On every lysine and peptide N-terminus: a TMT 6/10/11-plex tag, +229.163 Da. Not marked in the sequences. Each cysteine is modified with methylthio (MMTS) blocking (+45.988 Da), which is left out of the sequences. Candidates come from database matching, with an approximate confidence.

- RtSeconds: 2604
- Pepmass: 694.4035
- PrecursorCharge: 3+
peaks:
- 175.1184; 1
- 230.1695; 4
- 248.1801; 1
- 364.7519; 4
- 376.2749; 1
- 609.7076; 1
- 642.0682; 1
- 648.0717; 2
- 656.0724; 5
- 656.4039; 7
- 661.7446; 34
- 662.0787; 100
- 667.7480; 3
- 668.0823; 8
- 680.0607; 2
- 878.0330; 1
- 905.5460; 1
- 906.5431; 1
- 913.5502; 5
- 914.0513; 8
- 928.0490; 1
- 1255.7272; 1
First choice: EEKVS(ph)IEVPKR
ID confidence: 60%
Fragment matches:
* 175.1184 = y1
* 230.1695 = intact tag
* 364.7519 = y4++
* 661.7446 = parent-H3PO4+++
* 1255.7272 = b7-H3PO4

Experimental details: The sample derives from Mus musculus. Sample conditions: strain: C57BL/6J; material: quadriceps muscle; extract: TiO2 phosphopeptide enrichment (acetyl-lysine flow-through); sex: female; mixed groups: young, aged, aged + Corylin, pooled reference. Proteolysis was carried out with trypsin. The measurements were made on Orbitrap Fusion Lumos.